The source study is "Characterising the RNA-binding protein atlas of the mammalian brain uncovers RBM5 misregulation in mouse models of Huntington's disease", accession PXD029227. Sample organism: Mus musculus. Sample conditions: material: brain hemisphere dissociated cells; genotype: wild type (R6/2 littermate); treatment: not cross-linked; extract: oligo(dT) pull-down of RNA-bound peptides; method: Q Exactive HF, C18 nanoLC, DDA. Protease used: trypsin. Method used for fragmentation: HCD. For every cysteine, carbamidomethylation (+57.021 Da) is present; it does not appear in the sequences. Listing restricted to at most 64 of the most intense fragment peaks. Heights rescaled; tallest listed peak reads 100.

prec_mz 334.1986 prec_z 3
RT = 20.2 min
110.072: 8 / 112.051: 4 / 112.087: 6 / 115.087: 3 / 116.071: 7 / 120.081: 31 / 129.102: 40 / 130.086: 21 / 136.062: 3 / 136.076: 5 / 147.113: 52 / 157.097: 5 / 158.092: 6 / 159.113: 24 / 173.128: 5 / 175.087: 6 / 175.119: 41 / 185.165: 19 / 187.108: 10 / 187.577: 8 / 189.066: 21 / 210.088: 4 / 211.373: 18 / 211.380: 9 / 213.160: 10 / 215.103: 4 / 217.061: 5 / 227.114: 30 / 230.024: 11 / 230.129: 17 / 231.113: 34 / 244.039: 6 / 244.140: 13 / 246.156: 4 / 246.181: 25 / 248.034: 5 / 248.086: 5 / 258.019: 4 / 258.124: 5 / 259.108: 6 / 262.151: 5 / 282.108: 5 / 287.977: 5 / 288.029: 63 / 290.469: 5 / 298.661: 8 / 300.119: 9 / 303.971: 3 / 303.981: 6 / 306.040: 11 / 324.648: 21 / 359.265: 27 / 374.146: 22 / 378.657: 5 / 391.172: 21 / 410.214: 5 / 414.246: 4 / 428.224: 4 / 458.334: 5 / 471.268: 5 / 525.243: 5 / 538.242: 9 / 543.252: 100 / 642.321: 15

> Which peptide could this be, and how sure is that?
SRPSDVIVK
Certainty: near certain, 99%

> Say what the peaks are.
  112.087 imm. R-NH3
  129.102 y1-H2O
  130.086 y1-NH3
  147.113 y1
  227.114 b2-NH3
  244.140 b2
  246.181 y2
  282.108 int PSD-H2O
  300.119 int PSD
  359.265 y3
  410.214 b4-H2O
  428.224 b4
  458.334 y4
  525.243 b5-H2O
  543.252 b5
  642.321 b6